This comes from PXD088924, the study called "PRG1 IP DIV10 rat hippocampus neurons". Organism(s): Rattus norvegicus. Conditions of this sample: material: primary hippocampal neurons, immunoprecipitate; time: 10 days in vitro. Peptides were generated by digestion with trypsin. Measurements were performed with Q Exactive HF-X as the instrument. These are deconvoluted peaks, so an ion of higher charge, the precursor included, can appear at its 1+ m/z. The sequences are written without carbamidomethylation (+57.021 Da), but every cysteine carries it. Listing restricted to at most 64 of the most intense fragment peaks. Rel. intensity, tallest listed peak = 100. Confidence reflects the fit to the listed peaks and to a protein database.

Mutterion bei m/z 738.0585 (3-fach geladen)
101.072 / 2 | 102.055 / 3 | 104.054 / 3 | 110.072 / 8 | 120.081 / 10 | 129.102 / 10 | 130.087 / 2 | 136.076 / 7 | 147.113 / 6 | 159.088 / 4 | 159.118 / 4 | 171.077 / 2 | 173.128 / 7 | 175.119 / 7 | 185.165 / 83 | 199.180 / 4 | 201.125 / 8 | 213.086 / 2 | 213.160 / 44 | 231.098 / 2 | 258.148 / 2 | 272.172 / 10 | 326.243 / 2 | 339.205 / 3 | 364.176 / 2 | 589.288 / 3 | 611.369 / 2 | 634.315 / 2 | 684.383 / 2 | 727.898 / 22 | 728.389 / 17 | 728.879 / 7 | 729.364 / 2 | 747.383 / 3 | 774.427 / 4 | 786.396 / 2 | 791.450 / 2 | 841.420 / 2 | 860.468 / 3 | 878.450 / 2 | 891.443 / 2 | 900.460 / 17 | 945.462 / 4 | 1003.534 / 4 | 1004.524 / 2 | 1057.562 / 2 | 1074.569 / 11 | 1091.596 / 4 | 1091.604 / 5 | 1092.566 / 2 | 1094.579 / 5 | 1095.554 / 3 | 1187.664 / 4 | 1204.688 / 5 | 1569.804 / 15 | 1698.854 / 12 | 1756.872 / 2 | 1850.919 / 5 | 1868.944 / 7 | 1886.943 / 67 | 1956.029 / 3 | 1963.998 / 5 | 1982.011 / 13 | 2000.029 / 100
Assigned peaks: 175.12: y1, 272.17: y2, 791.45: y6, 1091.60: y9, 1204.69: y10, 684.38: y11++, 727.90: y12++, 1569.80: y13, 1698.85: y14, 900.46: y15++, 1886.94: y16, 2000.03: y17, 213.16: b2, 326.24: b3, 611.37: y5-NH3, 774.43: y6-NH3, 1003.53: y8-NH3, 1074.57: y9-NH3, 1187.66: y10-NH3, 841.42: y14-NH3++, 891.44: y15-H2O++, 1868.94: y16-H2O, 1982.01: y17-H2O, 185.17: a2, 173.13: internal LS-CO, 201.13: internal LS, 213.09: internal TE-H2O, 231.10: internal TE, 101.07: imm(Q), 102.06: imm(E), 136.08: imm(Y)
Candidate peptides:
* VILSTEDSYIATQYSLRPR (99%)
Modified residues: none | Molecular formula: C98H158N26O32 | Precursor mass error: +0.1 ppm | Cleavages seen: 12 of 18 | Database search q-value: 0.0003 | Taxon: Rattus norvegicus | Neutral mass: 2211.154 Da | Order taken from the database: V1-I2, A11-Q13, Y14-R17